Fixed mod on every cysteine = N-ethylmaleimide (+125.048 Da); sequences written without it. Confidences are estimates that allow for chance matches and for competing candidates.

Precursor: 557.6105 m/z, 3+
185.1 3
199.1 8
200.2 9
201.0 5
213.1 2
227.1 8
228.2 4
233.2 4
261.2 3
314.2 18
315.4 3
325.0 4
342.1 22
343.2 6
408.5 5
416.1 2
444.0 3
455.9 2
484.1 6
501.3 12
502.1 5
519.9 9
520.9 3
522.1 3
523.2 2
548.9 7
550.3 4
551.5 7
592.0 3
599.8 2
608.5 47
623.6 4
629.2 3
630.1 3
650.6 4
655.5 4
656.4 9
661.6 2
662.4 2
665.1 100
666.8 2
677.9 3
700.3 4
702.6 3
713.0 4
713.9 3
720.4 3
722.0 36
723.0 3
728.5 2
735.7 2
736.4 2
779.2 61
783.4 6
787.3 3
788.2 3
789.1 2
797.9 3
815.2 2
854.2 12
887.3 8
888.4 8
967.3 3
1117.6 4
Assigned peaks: y6 (888.4), y7²⁺ (501.3), y9²⁺ (608.5), y10²⁺ (665.1), y11²⁺ (779.2), y11³⁺ (519.9), b2 (342.1), b6 (783.4), y10-H2O²⁺ (656.4), a2 (314.2)
Sequences that fit:
1. ICLNTLQHDWFR, probability 95%
Mods: only the fixed ones | Chemical formula: C76H111N21O20S | Precursor error: +3.7 ppm | Share of listed intensity explained: 54% | Backbone bonds with an ion: 5 of 11 | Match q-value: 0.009 | Measured neutral mass: 1669.810 Da | Order not shown by the fragments: N4-T5, Q7-R12

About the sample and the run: The protease here was trypsin. Acquired on Orbitrap Fusion Lumos with HCD. Expect fragment mass errors of up to 0.5 m/z.